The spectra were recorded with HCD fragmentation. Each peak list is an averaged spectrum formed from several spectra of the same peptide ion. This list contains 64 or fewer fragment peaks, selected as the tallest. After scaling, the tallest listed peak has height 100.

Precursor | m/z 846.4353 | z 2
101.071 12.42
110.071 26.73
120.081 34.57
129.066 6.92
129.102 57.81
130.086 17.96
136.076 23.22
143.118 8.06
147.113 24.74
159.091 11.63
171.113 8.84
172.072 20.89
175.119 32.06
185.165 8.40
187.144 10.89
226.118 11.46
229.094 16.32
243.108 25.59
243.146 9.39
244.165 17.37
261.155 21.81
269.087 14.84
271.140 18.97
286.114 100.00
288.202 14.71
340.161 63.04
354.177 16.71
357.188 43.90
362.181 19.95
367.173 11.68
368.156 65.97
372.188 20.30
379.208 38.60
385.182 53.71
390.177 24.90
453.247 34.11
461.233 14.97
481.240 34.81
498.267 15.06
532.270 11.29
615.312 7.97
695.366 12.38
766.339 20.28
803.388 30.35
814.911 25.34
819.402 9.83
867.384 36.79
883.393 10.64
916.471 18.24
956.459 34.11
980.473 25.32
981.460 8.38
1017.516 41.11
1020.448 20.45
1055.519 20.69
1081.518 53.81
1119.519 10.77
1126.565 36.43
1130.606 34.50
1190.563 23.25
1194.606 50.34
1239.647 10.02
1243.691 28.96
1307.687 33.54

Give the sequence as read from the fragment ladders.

The precursor ion at m/z 846.4353 carries charge 2+, so its neutral mass is 1690.856 Da.

The y series goes from the C-terminus, and its starting value is water plus a proton (19.018):
y1 147.113: +128.095 = K
y2 261.155: +114.042 = N
y4 461.233: +200.078 = a gap, perhaps A + E, or C + P
y5 532.270: +71.037 = A
y7 766.339: +234.069 = a gap, perhaps C + M, or M(+15.99) + S
y8 867.384: +101.045 = T
y9 980.473: +113.089 = L/I
y10 1081.518: +101.045 = T
y11 1194.606: +113.088 = L/I
y12 1307.687: +113.081 = L/I
Gap between the last y ion and the whole peptide (MH+): 384.18 = a gap that this step does not resolve

Starting from a proton (1.007), the b series reads from the N-terminus:
b2 172.072: +171.065 = a gap, perhaps G + N
b3 229.094: +57.022 = G
b4 286.114: +57.020 = G
b5 385.182: +99.068 = V
b6 498.267: +113.085 = L/I

What the steps support is [171.065]GGVLLTLT[234.069]A[200.078]NK; they leave the rest open. L stands for leucine or isoleucine, which have the same mass.

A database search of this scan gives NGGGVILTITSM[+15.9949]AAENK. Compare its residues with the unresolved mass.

171.065 Da is NG, whose residues add up to 171.064.
234.069 Da is SM[+15.9949], whose residues add up to 234.067.
200.078 Da is AE, whose residues add up to 200.080.
The whole peptide comes to 1690.856 Da, against 1690.856 measured.

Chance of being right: 0.99
Assignments: 129.102 y1-18, 130.086 y1-17, 147.113 y1, 172.072 b2, 229.094 b3, 243.146 y2-18, 261.155 y2, 269.087 b4-17, 271.140 internal GGGV, 286.114 b4, 357.188 a5, 367.173 b5-18, 368.156 b5-17, 372.188 y3-18, 385.182 b5, 461.233 y4, 481.240 b6-17, 498.267 b6, 532.270 y5, 615.312 y6-64, 695.366 b8-17, 766.339 y7, 803.388 y8-64, 867.384 y8, 916.471 y9-64, 980.473 y9, 981.460 y9 M+1, 1017.516 y10-64, 1081.518 y10, 1130.606 y11-64, 1194.606 y11, 1243.691 y12-64, 1307.687 y12